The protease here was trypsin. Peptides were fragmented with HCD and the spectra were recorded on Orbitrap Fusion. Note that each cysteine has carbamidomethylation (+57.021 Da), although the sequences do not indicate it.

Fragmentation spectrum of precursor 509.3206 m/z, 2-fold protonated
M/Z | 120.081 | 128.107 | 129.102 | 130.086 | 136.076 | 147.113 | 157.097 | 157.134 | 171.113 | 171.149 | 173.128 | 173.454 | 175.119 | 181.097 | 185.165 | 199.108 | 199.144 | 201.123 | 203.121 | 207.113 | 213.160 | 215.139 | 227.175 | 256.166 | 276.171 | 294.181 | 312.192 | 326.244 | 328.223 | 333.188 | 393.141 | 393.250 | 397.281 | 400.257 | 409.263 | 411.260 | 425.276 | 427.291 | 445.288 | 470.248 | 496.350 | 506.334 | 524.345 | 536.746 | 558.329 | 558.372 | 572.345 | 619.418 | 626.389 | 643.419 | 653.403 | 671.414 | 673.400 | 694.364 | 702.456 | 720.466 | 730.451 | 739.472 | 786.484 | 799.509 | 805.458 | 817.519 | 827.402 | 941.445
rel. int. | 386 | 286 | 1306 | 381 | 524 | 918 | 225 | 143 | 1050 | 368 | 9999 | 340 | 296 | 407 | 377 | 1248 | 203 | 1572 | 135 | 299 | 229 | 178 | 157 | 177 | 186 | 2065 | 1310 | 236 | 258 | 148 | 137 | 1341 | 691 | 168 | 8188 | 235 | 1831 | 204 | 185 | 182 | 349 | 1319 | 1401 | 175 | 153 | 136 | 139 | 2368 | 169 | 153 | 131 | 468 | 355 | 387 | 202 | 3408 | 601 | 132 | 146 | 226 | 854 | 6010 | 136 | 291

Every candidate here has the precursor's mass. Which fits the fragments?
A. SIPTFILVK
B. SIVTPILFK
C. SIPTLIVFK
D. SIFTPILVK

The answer is C. b and y ions matched: 6 for A, 5 for B, 9 for C and 4 for D.

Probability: 0.99
What each peak is: 120.081 (imm. F), 129.102 (y1-H2O), 130.086 (y1-NH3), 147.113 (y1), 171.113 (internal PT-CO), 173.128 (a2), 181.097 (internal PT-H2O), 185.165 (internal IV-CO), 199.108 (internal PT), 201.123 (b2), 213.160 (internal IV), 215.139 (internal TL), 227.175 (internal LI), 276.171 (y2-H2O), 294.181 (y2), 312.192 (internal IPT), 326.244 (internal LIV), 328.223 (internal TLI), 393.250 (y3), 400.257 (y7-H2O^2+), 409.263 (y7^2+), 425.276 (internal IPTL), 427.291 (internal TLIV), 506.334 (y4), 524.345 (internal PTLIV), 619.418 (y5), 671.414 (internal PTLIVF), 702.456 (y6-H2O), 720.466 (y6), 799.509 (y7-H2O), 817.519 (y7)